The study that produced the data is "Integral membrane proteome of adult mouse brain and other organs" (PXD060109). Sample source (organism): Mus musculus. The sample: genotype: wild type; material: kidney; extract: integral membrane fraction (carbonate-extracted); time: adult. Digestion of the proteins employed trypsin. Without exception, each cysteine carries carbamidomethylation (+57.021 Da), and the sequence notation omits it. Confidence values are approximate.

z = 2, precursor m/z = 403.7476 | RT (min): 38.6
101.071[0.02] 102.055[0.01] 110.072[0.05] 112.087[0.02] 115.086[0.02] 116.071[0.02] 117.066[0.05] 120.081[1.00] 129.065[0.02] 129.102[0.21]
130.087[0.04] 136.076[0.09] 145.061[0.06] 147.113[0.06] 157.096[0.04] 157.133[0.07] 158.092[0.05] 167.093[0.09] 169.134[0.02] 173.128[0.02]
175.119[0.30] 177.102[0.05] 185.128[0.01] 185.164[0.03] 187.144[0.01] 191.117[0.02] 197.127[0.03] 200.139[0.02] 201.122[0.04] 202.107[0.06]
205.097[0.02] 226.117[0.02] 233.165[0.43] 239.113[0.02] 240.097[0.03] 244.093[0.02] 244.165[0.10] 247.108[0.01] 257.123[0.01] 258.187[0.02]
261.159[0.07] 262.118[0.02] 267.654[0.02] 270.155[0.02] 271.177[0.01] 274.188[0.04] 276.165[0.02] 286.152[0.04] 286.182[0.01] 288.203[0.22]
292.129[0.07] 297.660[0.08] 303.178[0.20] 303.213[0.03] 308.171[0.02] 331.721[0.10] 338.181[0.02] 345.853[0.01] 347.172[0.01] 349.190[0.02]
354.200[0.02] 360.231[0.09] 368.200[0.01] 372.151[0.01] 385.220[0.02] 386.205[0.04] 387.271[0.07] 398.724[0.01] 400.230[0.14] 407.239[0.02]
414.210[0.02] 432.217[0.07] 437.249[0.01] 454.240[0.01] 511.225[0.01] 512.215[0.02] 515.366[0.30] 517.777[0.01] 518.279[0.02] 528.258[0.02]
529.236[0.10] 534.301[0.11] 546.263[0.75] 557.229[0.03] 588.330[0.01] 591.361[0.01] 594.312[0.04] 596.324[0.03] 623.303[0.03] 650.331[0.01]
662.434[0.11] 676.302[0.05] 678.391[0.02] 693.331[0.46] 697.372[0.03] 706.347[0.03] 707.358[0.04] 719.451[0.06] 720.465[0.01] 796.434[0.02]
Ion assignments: 120.08 -> immonium F; 515.37 -> y4; 129.10 -> y1-18; 662.43 -> y5; 331.72 -> y5^2; 360.23 -> y6^2; 292.13 -> b3; 719.45 -> y6; 145.06 -> b2; 147.11 -> y1; 117.07 -> a2; 130.09 -> y1-17; 303.21 -> y2; 112.09 -> immonium R-17; 258.19 -> y4^2
Peptide candidates:
1. SGFLVRK, probability 0.90
Mods: none
Chemical formula: C37H63N11O9
Theoretical neutral mass: 805.4810 Da
Error: -0.5 ppm
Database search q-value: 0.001
Protein match: Broad substrate specificity ATP-binding cassette transporter ABCG2 (Abcg2, Q7TMS5)
Organism: Mus musculus
Order not fixed by the main ion series: L4-V5